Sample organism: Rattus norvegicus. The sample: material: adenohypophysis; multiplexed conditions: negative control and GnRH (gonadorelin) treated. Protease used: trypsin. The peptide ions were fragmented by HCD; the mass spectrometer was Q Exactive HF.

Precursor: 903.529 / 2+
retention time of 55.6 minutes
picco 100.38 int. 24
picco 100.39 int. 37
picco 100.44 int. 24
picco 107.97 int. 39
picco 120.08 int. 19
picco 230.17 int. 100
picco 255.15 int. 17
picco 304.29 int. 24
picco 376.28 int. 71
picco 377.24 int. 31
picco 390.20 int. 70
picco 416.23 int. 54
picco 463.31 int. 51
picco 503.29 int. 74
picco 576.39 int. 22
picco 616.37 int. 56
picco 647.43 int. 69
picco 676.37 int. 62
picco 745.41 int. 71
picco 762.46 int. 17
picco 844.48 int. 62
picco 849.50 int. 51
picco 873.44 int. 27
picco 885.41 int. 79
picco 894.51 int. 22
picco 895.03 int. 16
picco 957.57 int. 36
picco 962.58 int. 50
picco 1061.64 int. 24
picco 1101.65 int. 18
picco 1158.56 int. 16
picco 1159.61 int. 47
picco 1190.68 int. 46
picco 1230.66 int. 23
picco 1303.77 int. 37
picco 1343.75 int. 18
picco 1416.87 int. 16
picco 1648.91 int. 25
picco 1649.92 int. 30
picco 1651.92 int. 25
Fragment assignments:
376.28,y1+ +K(+229.16)
463.31,y2+ +S
576.39,y3+ +L
647.43,y4+ +A
762.46,y5+ +N(+0.98)
849.50,y6+ +S
962.58,y7+ +L
1061.64,y8+ +V
1190.68,y9+ +E
1303.77,y10+ +I
1416.87,y11+ +I
390.20,b1+ +(+229.16)-C(+57.02)
503.29,b2+ +I
616.37,b3+ +I
745.41,b4+ +E
844.48,b5+ +V
957.57,b6+ +L
1159.61,b8+ +SN(+0.98)
1230.66,b9+ +A
1343.75,b10+ +L
894.51,prec-H2O++
230.17,tag ion
Sequence: (+229.16)-C(+57.02)IIEVLSN(+0.98)ALSK(+229.16) (prob. 0.99)
Formula: C74[13C]8H142N16[15N]2O24S; Calculated monoisotopic mass: 1805.0374 Da; Share of listed intensity explained: 64%; Organism: Rattus norvegicus; Residues whose order the peaks leave open: none